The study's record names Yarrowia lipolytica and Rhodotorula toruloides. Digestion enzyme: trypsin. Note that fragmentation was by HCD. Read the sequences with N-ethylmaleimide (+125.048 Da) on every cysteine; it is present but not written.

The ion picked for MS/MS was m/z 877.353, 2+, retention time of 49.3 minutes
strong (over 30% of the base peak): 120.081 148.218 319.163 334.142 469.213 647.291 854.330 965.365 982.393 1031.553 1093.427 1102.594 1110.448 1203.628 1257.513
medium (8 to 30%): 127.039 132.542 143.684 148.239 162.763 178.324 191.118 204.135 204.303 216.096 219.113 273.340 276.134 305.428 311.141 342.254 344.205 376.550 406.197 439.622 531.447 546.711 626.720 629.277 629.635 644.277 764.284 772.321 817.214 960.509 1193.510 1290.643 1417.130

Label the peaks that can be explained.
334.142 b3, 1093.427 y10-NH3, 854.330 y8, 1257.513 y11, 1110.448 y10, 120.081 imm. F, 319.163 y3, 982.393 y9, 965.365 y9-NH3, 191.118 a2, 204.135 y2, 1193.510 y11-CH4SO, 219.113 b2, 406.197 y4, 644.277 b5, 546.711 y10-H2O^2, 311.141 internal YF, 772.321 b6, 276.134 internal FQ

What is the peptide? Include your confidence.
FADYFQQGDM[Oxidation]ESN[Deamidated]GK
Assignment confidence: very strong, 98%

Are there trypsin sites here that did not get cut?
No missed cleavages.

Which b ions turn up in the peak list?
b2, b3, b5 and b6.

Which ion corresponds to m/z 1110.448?
The ion observed at m/z 1110.448 is y10. It represents the last 10 residues (QQGDMESNGK), charge 1+.

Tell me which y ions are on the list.
y2, y3, y4, y8, y9, y10 and y11.